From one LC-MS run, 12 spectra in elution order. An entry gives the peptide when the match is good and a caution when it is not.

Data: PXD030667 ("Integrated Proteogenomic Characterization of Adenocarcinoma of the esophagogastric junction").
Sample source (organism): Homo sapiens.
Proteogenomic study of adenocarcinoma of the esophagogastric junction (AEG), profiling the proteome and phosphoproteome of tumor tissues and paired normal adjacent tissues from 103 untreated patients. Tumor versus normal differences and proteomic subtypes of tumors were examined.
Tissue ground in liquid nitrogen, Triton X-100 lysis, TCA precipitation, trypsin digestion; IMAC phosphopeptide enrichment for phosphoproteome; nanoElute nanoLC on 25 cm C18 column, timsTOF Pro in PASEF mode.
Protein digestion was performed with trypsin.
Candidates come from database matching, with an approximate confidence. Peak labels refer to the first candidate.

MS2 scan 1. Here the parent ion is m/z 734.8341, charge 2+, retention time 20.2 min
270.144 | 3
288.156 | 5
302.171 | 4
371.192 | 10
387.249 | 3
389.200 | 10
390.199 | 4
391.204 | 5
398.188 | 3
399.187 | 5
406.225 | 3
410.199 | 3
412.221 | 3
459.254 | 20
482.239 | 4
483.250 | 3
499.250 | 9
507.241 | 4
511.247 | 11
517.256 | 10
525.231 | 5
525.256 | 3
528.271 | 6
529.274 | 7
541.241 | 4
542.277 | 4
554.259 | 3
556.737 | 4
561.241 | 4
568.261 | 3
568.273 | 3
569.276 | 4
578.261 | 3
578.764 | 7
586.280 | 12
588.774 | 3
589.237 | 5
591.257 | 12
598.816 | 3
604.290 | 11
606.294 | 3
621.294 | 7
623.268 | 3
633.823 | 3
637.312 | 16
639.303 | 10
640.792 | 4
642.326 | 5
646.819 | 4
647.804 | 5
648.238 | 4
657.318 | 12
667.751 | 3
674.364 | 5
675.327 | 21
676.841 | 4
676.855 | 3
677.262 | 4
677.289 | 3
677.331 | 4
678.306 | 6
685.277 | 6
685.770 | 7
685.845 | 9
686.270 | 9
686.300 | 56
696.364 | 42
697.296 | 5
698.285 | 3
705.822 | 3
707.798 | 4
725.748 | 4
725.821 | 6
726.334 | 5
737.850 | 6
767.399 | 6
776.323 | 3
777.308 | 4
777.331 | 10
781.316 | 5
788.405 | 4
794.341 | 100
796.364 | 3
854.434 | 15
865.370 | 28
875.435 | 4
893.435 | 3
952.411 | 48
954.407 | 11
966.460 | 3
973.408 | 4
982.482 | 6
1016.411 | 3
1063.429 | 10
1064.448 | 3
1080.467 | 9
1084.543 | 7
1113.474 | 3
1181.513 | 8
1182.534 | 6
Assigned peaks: 794.341 = y7, 952.411 = y9, 696.364 = y7-98, 865.370 = y8, 675.327 = b7, 459.254 = y4, 854.434 = y9-98, 591.257 = y11^2, 657.318 = b7-18, 586.280 = b6-18, 604.290 = b6, 371.192 = b4-18, 1063.429 = y10-17, 517.256 = b5, 389.200 = b4, 685.845 = p-98^2, 1080.467 = y10, 499.250 = b5-18, 1181.513 = y11, 528.271 = y5-98, 725.821 = p-18^2, 767.399 = y8-98, 982.482 = y10-98, 697.296 = y6, 647.804 = y12^2, 288.156 = b3, 642.326 = y13-98^2, 777.308 = y7-17, 648.238 = int PAS(+79.97)PTN, 302.171 = int SLT, 542.277 = y11-98^2, 598.816 = y12-98^2, 776.323 = y7-18, 270.144 = b3-18
Call: SSLTQSAPAS(+79.97)PTNK (high)
Modified residues: phosphorylation on S10
Bonds covered: 8 of 13
Organism: Homo sapiens

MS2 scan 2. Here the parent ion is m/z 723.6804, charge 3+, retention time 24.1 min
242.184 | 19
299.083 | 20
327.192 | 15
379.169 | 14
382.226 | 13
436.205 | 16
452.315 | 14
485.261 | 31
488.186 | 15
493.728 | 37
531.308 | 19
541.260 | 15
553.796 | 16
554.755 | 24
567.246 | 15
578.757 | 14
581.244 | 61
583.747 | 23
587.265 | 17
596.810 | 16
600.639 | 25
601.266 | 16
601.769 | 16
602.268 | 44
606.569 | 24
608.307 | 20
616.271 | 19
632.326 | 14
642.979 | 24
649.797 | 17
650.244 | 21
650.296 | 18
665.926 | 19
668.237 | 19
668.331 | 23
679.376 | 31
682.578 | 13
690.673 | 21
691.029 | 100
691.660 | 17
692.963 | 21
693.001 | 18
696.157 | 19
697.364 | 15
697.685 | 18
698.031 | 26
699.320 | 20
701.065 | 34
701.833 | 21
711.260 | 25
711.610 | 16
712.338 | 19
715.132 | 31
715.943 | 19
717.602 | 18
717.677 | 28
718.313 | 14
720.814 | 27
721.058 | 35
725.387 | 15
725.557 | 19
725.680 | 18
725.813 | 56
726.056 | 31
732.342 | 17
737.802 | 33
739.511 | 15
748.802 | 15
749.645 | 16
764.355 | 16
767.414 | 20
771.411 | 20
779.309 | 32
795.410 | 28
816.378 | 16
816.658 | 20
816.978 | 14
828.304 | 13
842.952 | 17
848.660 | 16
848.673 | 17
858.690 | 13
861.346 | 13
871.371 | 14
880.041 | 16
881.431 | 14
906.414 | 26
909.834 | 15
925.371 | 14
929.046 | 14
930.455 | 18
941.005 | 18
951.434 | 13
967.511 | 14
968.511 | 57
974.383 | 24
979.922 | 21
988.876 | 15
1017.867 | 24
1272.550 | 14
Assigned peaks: 691.029 = p-98^3, 581.244 = b5, 968.511 = y9, 679.376 = b7-98, 717.677 = p-18^3, 906.414 = b8, 699.320 = b13^2, 650.296 = b12^2 iso1, 649.797 = b12^2, 596.810 = y11^2, 601.266 = b11^2, 601.769 = b11^2 iso1, 632.326 = y12^2, 382.226 = b4-98
Call: VGS(+79.97)RTPVEASHPVENASVPR (very low); VGSRT(+79.97)PVEASHPVENASVPR (very low)

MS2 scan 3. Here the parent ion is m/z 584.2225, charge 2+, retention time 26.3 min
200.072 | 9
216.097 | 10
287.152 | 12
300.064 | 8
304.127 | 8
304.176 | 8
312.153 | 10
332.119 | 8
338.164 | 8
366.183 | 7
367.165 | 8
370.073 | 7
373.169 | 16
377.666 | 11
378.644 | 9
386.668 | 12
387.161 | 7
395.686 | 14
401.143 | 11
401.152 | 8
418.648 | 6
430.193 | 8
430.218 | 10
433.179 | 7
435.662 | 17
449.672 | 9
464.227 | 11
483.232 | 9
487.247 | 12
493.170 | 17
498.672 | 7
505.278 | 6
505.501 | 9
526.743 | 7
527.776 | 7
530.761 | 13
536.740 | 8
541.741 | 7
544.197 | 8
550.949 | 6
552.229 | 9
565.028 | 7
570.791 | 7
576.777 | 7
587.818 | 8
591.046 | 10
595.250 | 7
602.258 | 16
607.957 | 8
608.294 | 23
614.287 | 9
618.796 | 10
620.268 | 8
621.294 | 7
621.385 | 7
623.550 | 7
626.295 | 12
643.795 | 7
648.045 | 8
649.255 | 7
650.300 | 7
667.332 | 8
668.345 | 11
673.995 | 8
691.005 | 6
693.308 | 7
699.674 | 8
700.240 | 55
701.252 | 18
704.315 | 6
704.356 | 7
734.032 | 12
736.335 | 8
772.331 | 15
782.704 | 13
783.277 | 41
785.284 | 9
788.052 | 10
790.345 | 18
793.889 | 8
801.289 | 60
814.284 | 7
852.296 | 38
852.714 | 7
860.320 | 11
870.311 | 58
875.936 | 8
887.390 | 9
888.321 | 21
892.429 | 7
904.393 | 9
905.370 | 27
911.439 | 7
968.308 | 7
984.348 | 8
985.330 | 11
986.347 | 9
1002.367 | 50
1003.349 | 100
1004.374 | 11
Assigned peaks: 1003.349 = y9-17, 801.289 = b7, 870.311 = b8-18, 700.240 = b6, 1002.367 = b9, 783.277 = b7-18, 888.321 = b8, 790.345 = b8-98, 435.662 = b8-18^2, 493.170 = b9-17^2, 602.258 = b6-98, 287.152 = b2-17, 487.247 = b5-98, 985.330 = b9-17, 430.218 = b4-98, 904.393 = b9-98, 984.348 = b9-18, 401.152 = b7^2, 367.165 = y3, 304.176 = b2
Call: FRGS(+79.97)GDTSNF (high)
Modified residues: phosphorylation on S4
Bonds covered: 5 of 9
Organism: Homo sapiens

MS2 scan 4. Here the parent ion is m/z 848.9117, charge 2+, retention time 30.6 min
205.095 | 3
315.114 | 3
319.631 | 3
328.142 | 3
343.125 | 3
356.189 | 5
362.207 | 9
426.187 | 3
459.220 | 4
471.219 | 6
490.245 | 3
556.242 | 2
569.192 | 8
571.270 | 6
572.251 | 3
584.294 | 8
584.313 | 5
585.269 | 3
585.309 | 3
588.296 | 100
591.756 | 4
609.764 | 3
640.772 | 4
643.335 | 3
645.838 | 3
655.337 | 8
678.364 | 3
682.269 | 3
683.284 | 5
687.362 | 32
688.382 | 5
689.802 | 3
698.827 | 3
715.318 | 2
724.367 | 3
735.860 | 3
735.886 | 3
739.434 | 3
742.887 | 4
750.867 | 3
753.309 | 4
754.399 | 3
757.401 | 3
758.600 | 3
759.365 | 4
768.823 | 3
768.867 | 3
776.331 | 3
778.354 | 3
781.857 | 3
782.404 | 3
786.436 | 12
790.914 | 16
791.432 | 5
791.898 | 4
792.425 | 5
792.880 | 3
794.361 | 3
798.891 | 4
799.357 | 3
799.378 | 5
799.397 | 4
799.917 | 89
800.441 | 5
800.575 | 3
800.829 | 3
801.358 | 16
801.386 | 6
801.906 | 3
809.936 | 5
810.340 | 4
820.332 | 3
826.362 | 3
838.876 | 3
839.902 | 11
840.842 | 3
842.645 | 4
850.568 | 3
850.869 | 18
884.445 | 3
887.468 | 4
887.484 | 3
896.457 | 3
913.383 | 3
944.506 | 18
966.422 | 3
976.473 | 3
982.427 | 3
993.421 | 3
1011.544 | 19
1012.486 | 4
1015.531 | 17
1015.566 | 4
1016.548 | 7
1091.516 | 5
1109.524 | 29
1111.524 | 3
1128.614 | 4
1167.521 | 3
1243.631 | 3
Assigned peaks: 588.296 = y5, 799.917 = p-98^2, 687.362 = y6, 1109.524 = b11, 1011.544 = b11-98, 944.506 = y9, 1015.531 = y10, 786.436 = y7, 839.902 = p-18^2, 362.207 = y3, 655.337 = b7-98, 569.192 = b5, 571.270 = y5-17, 471.219 = b5-98, 584.313 = b6-98, 1091.516 = b11-18, 356.189 = b4-98, 1128.614 = y11, 810.340 = b8, 753.309 = b7, 682.269 = b6, 887.484 = y8, 735.886 = y15-98^2, 776.331 = y15-17^2, 993.421 = b10-17, 1243.631 = y12
Call: KS(+79.97)TGDIAGTVVPETNK (medium); KST(+79.97)GDIAGTVVPETNK (very low)
Organism: Homo sapiens

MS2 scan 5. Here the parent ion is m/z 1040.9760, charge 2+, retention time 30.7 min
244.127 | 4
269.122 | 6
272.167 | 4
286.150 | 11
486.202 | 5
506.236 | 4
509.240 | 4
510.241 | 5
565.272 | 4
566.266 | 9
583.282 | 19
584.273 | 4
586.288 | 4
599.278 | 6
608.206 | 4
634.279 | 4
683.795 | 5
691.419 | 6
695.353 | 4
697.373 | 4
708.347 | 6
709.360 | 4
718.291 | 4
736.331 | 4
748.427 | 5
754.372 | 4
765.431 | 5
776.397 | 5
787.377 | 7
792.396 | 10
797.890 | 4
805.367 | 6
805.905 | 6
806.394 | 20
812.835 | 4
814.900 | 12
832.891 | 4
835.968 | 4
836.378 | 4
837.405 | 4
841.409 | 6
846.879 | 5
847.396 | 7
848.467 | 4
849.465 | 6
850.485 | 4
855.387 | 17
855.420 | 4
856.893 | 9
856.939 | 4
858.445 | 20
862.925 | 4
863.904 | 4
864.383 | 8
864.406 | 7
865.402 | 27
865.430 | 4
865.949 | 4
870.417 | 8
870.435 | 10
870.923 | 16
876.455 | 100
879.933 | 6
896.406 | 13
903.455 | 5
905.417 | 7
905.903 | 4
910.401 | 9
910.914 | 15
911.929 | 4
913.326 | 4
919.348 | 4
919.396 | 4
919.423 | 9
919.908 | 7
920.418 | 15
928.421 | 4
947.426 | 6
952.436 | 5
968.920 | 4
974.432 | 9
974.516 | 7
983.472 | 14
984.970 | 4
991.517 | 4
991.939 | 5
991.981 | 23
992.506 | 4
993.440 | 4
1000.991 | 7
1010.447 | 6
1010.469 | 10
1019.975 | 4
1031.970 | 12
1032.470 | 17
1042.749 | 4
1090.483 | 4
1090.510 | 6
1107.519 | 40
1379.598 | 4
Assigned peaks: 876.455 = b8-98, 1107.519 = y10, 991.981 = p-98^2, 806.394 = b15-98^2, 583.282 = b5, 1032.470 = p-17^2, 855.387 = b15^2, 1031.970 = p-18^2, 286.150 = b2, 1010.469 = y9, 870.435 = b16-98^2, 910.401 = b16-18^2, 974.432 = b8, 566.266 = y5, 919.423 = b16^2, 269.122 = b2-17, 599.278 = int PPPSYG, 846.879 = b15-17^2, 776.397 = b7-17, 709.360 = b13-98^2, 1090.483 = y10-17, 565.272 = b5-18, 509.240 = y4, 993.440 = y9-17, 244.127 = y2
Call: ERPAEPLT(+79.97)PPPSYGHQPQ (fairly high)
Modified residues: phosphorylation on T8
Bonds covered: 8 of 17
Organism: Homo sapiens

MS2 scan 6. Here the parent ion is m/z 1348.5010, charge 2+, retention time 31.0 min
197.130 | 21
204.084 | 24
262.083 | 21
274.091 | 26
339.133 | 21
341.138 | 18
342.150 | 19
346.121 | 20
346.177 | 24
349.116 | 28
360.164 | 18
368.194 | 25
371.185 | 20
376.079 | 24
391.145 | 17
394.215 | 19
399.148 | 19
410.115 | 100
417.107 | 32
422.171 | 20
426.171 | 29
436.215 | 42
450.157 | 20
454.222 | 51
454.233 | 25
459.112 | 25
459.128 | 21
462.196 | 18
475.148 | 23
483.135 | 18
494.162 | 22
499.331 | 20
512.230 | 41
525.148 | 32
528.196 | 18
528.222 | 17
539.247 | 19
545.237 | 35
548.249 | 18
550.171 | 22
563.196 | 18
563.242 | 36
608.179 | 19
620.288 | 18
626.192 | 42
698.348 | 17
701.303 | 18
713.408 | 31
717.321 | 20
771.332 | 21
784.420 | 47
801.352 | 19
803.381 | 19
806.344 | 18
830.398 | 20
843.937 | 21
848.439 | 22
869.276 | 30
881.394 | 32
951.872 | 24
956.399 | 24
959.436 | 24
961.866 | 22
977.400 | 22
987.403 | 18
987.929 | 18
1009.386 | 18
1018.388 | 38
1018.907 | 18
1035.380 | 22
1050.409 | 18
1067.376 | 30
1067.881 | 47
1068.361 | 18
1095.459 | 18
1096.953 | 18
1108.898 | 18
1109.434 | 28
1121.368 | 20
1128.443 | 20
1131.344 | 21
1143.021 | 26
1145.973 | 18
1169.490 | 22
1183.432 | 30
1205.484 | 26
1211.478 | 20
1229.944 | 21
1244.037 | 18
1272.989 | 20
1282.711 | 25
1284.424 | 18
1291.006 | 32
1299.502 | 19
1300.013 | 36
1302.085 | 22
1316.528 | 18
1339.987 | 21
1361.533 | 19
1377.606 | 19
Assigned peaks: 410.115 = y3, 1067.881 = y18^2 iso1, 626.192 = y5, 512.230 = int PGLED, 1018.388 = y18-98^2, 563.242 = b5, 1300.013 = p-98^2 iso1, 545.237 = b5-18, 525.148 = y4, 1067.376 = y18^2, 869.276 = y7, 349.116 = int TSC(+57.02), 959.436 = b9, 1035.380 = y18-64^2, 1339.987 = p-17^2, 197.130 = b2-18, 717.321 = b7, 830.398 = b8, 450.157 = int TSC(+57.02)T, 1272.989 = b22-18^2, 346.121 = y3-64, 1299.502 = p-98^2, 608.179 = y5-18, 462.196 = b4, 1108.898 = y19-18^2
Call: LTSC(+57.02)TPGLEDEKEAS(+79.97)ENETDM(+15.99)ED (fairly high)
Modified residues: carbamidomethylation on C4, phosphorylation on S15 and oxidation on M21
Bonds covered: 9 of 22
Organism: Homo sapiens

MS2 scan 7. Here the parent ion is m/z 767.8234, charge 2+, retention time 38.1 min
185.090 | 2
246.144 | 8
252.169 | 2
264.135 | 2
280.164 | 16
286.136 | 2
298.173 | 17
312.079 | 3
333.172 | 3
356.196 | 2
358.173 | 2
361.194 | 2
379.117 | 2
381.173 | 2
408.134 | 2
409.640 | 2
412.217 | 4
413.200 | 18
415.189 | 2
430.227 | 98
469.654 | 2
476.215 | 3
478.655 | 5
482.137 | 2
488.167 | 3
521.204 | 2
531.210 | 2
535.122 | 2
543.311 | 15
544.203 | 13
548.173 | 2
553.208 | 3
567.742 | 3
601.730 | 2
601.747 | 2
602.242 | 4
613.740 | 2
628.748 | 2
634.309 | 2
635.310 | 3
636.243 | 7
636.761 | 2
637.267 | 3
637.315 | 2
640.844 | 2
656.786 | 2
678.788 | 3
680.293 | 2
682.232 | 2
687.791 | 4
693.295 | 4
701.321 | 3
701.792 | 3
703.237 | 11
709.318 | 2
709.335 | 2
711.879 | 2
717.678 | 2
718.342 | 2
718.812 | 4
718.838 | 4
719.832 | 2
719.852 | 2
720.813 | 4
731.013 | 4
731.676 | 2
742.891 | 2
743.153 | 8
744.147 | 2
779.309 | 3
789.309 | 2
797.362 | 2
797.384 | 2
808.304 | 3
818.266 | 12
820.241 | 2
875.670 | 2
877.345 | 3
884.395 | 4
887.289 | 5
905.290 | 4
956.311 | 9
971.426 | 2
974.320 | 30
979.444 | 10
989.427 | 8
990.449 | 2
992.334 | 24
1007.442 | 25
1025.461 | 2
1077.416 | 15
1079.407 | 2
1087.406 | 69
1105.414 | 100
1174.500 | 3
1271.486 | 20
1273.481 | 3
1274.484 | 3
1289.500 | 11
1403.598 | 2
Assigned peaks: 1105.414 = b9, 430.227 = y4, 1087.406 = b9-18, 974.320 = b8-18, 992.334 = b8, 1271.486 = b11-18, 413.200 = y4-17, 298.173 = int SLP, 280.164 = int SLP-18, 1077.416 = a9, 543.311 = y5, 544.203 = b9-18^2, 818.266 = b6, 703.237 = b5, 1289.500 = b11, 246.144 = y2, 636.243 = b11-18^2, 887.289 = b7-18, 693.295 = b12-17^2, 412.217 = y4-18, 905.290 = b7, 718.838 = p-98^2, 1274.484 = y11-17, 553.208 = b9^2, 333.172 = y3, 488.167 = b8-17^2, 1273.481 = y11-18, 701.792 = b12^2, 601.747 = b10^2, 185.090 = int PS, 409.640 = b6^2
Call: RSSY(+79.97)EDSSLPSIN (medium); RSS(+79.97)YEDSSLPSIN (very low); RS(+79.97)SYEDSSLPSIN (very low)
Organism: Homo sapiens

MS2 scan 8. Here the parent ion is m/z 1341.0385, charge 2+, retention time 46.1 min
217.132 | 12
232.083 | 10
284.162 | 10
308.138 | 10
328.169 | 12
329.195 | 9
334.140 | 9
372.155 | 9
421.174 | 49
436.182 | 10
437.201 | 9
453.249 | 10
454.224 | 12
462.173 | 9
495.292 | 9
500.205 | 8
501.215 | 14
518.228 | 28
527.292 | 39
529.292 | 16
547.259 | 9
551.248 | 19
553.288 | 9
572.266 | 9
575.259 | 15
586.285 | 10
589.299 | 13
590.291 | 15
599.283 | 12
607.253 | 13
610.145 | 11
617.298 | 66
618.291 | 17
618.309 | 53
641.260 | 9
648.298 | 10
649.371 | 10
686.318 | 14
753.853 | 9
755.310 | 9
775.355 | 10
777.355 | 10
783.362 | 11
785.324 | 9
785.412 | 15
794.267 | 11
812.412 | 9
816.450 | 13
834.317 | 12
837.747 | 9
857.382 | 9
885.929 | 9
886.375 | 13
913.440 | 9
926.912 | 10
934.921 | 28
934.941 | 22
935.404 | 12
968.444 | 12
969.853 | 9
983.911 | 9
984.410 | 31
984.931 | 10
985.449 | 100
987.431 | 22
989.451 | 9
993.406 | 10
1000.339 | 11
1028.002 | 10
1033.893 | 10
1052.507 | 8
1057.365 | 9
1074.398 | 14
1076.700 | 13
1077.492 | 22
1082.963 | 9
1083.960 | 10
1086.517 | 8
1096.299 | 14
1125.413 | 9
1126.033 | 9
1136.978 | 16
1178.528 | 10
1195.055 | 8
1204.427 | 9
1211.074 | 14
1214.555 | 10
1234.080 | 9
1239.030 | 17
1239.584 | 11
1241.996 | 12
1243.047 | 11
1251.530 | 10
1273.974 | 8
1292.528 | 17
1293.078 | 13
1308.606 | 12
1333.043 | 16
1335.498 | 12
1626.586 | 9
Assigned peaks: 985.449 = y9, 617.298 = b6, 421.174 = b4, 527.292 = y5, 518.228 = b5, 589.299 = a6, 599.283 = b6-18, 783.362 = b8-98, 284.162 = int VSP, 1251.530 = y11, 983.911 = y18-98^2, 334.140 = b3
Call: SM(+15.99)VSPVPS(+79.97)PTGT(+79.97)IS(+79.97)VPNSC(+57.02)PASPR (low); SM(+15.99)VSPVPS(+79.97)PT(+79.97)GTIS(+79.97)VPNSC(+57.02)PASPR (very low)

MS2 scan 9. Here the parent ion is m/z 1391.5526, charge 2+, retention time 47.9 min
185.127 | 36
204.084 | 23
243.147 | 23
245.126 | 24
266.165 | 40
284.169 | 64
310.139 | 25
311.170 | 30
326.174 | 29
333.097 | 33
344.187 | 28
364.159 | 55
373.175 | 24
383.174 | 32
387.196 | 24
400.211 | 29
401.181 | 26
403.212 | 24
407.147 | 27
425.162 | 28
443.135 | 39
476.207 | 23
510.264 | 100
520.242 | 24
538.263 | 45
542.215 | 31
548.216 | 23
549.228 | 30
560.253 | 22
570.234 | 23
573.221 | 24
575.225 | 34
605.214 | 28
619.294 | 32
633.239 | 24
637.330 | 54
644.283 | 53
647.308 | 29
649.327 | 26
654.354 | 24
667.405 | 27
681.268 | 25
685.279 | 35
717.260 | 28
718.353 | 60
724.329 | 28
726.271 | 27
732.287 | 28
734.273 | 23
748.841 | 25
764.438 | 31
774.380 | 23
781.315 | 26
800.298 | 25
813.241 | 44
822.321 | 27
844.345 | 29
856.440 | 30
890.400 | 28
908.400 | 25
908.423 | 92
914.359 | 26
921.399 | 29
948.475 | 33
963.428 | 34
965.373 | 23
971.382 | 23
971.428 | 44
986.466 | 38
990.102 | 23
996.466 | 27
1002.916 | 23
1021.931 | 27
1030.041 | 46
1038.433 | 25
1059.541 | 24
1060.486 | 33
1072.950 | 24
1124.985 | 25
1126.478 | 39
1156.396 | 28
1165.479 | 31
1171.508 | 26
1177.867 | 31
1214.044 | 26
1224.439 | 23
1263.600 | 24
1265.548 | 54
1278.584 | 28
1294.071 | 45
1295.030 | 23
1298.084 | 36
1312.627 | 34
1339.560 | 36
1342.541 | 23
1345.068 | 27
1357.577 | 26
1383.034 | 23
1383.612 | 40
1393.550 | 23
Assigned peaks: 637.330 = y5, 644.283 = b6, 538.263 = y4, 971.428 = b9, 185.127 = b2, 400.211 = b4, 724.329 = b7-17, 996.466 = y8, 1171.508 = b11-18, 245.126 = y2-17, 520.242 = y4-18, 1383.034 = p-17^2
Call: LANTEDPTEM(+15.99)ASLDS(+79.97)DEETVFESR (low); LANTEDPTEM(+15.99)AS(+79.97)LDSDEETVFESR (very low)

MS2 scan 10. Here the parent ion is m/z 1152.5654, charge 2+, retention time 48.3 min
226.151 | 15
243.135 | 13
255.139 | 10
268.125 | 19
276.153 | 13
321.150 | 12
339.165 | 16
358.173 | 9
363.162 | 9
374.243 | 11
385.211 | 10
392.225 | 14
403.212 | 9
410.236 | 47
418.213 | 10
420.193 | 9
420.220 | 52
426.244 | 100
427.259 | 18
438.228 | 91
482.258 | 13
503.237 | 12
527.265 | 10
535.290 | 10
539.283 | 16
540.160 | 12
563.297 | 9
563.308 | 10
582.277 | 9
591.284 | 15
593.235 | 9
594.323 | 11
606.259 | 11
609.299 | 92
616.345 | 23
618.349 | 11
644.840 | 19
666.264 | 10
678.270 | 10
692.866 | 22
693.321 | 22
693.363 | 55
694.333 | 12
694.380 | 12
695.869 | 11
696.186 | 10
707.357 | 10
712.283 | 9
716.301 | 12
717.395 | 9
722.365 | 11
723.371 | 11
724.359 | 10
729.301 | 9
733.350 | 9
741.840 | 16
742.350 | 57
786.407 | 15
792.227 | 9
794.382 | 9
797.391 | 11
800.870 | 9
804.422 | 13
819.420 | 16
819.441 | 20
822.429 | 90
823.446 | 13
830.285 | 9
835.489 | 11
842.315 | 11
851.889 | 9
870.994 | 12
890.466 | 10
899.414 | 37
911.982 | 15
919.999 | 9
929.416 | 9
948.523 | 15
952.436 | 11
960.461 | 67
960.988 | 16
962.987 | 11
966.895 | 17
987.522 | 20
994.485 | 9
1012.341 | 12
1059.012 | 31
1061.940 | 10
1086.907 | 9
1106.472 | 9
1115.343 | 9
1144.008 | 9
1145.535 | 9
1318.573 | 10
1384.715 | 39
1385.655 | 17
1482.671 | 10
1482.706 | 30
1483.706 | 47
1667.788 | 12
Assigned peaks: 426.244 = y4, 822.429 = b9, 960.461 = y18^2, 1483.706 = y13 iso1, 1384.715 = y13-98, 1482.706 = y13, 692.866 = y13-98^2, 693.321 = y12^2, 268.125 = b3-18, 1385.655 = y12, 741.840 = y13^2, 339.165 = int PGPS, 539.283 = b6, 482.258 = b5, 804.422 = b9-18, 694.333 = int PPEELQ, 594.323 = y6-98, 723.371 = b8, 835.489 = y8-98, 255.139 = y2-17, 385.211 = b4, 593.235 = y5, 733.350 = y13-17^2
Call: STPVPGPSVPPPEELQVS(+79.97)PGPR (fairly high)
Modified residues: phosphorylation on S18
Bonds covered: 8 of 21
Organism: Homo sapiens

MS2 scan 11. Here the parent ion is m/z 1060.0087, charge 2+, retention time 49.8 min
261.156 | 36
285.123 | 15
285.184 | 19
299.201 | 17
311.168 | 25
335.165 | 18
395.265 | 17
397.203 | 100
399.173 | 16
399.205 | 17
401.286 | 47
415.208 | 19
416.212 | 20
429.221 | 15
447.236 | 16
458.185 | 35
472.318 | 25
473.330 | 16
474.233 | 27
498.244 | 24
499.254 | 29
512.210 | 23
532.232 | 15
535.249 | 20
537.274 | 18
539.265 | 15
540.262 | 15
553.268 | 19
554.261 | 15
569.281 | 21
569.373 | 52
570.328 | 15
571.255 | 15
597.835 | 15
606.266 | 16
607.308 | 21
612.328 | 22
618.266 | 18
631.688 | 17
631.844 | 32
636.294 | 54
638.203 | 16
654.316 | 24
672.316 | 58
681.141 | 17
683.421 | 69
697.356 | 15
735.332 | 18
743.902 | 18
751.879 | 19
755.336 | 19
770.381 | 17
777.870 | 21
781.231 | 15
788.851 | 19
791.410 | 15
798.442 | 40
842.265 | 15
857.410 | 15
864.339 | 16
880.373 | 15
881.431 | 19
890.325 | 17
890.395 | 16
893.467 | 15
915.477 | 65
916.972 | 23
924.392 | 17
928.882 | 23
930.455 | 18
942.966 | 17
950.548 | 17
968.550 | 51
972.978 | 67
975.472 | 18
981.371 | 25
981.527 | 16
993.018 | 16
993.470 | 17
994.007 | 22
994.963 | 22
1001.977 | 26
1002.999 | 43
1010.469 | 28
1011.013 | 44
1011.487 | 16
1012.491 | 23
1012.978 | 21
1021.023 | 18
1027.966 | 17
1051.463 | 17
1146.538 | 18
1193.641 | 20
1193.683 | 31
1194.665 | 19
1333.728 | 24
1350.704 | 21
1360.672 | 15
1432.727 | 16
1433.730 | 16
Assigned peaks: 683.421 = y6, 972.978 = y18^2, 672.316 = b7, 569.373 = y5, 968.550 = y9, 401.286 = y3, 1011.013 = p-98^2, 798.442 = y7, 458.185 = b5, 631.844 = y12-98^2, 1193.683 = y11, 472.318 = y4, 654.316 = b7-18, 553.268 = b6-18, 950.548 = y9-18, 395.265 = int PALL, 1360.672 = y12
Call: SSPGEITSS(+79.97)PQGLDNPALLR (fairly high)
Modified residues: phosphorylation on S9
Bonds covered: 11 of 19
Organism: Homo sapiens

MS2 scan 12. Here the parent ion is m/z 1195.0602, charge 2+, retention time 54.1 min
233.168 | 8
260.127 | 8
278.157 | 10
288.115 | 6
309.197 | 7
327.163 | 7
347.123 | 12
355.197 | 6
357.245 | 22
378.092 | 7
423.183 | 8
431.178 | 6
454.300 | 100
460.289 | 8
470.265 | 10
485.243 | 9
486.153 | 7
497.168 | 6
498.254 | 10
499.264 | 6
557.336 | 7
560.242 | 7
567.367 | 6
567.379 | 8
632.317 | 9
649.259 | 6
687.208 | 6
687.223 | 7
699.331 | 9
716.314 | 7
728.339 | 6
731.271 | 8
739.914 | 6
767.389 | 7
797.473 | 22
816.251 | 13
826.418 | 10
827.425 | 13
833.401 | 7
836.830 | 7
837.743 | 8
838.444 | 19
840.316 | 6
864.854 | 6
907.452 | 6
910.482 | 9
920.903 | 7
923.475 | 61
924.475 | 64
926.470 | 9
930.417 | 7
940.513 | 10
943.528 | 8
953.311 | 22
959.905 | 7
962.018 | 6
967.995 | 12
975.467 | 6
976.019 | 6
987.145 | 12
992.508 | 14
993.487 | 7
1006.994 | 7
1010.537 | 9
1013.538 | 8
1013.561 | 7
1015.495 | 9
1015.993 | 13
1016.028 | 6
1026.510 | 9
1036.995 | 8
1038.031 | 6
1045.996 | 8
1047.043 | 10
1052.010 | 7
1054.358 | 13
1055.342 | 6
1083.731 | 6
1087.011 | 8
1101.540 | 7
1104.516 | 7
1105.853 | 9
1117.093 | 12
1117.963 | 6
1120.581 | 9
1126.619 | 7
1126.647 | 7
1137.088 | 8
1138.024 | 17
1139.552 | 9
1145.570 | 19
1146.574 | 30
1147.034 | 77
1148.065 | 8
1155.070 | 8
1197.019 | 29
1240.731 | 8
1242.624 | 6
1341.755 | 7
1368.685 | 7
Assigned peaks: 924.475 = y7 iso1, 923.475 = y7, 1145.570 = p-98^2, 992.508 = y8-98, 827.425 = y6 iso1, 1015.993 = y18^2 iso1, 826.418 = y6, 485.243 = y3, 1120.581 = y9-98, 632.317 = y4, 1015.495 = y18^2, 260.127 = a3, 1006.994 = y18-17^2, 288.115 = b3
Call: SEAAPASLEGGSLKS(+79.97)PPPFFYR at M+1 (low)